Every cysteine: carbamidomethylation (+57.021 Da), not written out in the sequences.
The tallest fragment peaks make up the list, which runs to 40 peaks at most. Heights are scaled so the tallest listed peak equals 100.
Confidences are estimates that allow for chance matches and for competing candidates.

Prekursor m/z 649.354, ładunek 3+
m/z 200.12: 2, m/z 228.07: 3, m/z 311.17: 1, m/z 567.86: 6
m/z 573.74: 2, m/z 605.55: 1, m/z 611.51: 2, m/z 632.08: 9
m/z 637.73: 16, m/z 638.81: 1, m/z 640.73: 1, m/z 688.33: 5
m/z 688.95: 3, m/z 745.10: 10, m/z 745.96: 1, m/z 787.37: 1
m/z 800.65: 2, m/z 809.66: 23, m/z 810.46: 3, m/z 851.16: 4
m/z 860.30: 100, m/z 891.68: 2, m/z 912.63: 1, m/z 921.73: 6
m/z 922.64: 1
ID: NLTEILPEEEKEVFKK
Assignment confidence: probable
Mods: none; Calculated mass: 1945.0408 Da; Intensity explained: 76%; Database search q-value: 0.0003; Source protein: TCTP domain-containing protein (KP509_36G052900, A0A8T2QBY6); Order not fixed by the main ion series: P7-K16
Fragment annotation:
632.08 y(10)++
688.33 y(11)++
745.10 y(12)++
809.66 y(13)++
860.30 y(14)++
611.51 y(15)+++
228.07 b(2)
851.16 y(14)-H2O++
200.12 a(2)

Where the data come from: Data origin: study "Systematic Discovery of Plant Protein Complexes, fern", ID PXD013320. Species sampled: Ceratopteris richardii. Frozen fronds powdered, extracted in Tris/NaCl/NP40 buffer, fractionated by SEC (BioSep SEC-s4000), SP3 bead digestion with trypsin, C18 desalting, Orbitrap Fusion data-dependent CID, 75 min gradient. Recorded for this sample: run type: fraction series; material: frond extract; extract: native extract, size exclusion chromatography. The protease used was trypsin. MS used: Orbitrap Fusion. MS2 resolution: low (0.5 m/z tolerance).